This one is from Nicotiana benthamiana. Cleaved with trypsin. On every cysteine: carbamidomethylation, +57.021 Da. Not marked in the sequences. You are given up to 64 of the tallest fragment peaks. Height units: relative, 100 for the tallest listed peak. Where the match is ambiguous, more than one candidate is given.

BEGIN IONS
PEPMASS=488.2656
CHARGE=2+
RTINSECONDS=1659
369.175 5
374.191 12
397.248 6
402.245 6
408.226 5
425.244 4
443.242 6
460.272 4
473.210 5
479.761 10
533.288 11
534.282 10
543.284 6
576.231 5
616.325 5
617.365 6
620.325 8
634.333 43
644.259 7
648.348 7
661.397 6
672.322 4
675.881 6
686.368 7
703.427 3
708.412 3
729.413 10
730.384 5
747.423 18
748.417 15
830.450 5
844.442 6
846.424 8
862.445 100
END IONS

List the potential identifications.
IDLTMLNR
Probability correct: 99%
Alternative assignments: none

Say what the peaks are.
y3	402.245
b4-H2O	425.244
b4	443.242
p-NH3²⁺	479.761
y4	533.288
y5-H2O	616.325
y5	634.333
y6-H2O	729.413
y6-NH3	730.384
y6	747.423
y7-H2O	844.442
y7	862.445

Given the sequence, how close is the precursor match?
The expected m/z is 488.2682, making the error -5.4 ppm.

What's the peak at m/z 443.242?
The peak at m/z 443.242 is b4: the first 4 residues (IDLT), charge 1+.

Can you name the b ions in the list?
b4.

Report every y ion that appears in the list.
y3, y4, y5, y6 and y7.